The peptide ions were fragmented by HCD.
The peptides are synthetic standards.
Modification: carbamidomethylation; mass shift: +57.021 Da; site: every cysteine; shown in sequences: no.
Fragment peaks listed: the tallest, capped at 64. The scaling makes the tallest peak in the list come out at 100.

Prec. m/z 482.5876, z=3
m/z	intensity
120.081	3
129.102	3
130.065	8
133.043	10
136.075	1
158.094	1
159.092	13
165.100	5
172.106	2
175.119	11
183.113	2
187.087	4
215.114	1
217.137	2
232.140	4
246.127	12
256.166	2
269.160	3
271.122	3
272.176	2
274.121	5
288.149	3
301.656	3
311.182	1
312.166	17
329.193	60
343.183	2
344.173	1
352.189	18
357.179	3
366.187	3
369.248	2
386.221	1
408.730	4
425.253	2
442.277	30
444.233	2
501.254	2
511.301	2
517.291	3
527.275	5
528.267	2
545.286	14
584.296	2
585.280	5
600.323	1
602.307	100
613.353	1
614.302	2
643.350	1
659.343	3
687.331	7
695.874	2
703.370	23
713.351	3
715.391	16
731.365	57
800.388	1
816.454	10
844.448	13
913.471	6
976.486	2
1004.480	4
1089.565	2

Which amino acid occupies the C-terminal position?
Residue: arginine (R).

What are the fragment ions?
y1 (175.119) | y2 (232.140) | y3 (329.193) | y3++ (165.100) | y4 (442.277) | y5 (602.307) | y5++ (301.656) | y6 (715.391) | b2 (288.149) | b5 (545.286) | b6 (731.365) | b6++ (366.187) | b7 (844.448) | b8 (1004.480) | y1-NH3 (158.094) | y2-NH3 (215.114) | y3-H2O (311.182) | y3-NH3 (312.166) | y4-NH3 (425.253) | y5-NH3 (585.280) | b2-NH3 (271.122) | b5-H2O (527.275) | b6-H2O (713.351) | b6-H2O++ (357.179) | a5 (517.291) | a6 (703.370) | a7 (816.454) | a8 (976.486) | internal-IC-CO (246.127) | internal-IC (274.121) | Imm-C(cam) (133.043) | Imm-W (159.092)

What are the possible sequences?
MRVGTWICLPGR [99%]